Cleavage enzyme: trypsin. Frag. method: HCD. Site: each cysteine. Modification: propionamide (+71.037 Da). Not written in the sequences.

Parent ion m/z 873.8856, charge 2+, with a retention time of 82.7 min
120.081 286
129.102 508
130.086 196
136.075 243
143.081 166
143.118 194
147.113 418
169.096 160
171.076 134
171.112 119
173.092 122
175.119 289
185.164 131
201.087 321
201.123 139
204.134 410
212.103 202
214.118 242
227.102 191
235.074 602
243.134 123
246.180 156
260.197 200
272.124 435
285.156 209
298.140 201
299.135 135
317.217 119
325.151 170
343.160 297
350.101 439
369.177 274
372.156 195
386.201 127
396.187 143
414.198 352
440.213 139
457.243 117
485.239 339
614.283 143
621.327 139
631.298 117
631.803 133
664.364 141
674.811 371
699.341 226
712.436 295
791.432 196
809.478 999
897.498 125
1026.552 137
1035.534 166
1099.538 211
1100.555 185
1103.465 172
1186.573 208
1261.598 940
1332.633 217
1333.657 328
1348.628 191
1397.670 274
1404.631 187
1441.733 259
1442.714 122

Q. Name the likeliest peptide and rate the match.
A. M[+15.9949]SDPNSGGSSFSM[+15.9949]LLGK
Estimated probability: 99%
Alternatives: n/a

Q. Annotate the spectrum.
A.
120.081 → immonium F
129.102 → y1-H2O
130.086 → y1-NH3
147.113 → y1
171.076 → b2-CH4SO
204.134 → y2
235.074 → b2
299.135 → int PNS
317.217 → y3
350.101 → b3
664.364 → y6
699.341 → y14^2
1099.538 → y11
1186.573 → y12
1397.670 → y14

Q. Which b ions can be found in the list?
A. b2 and b3.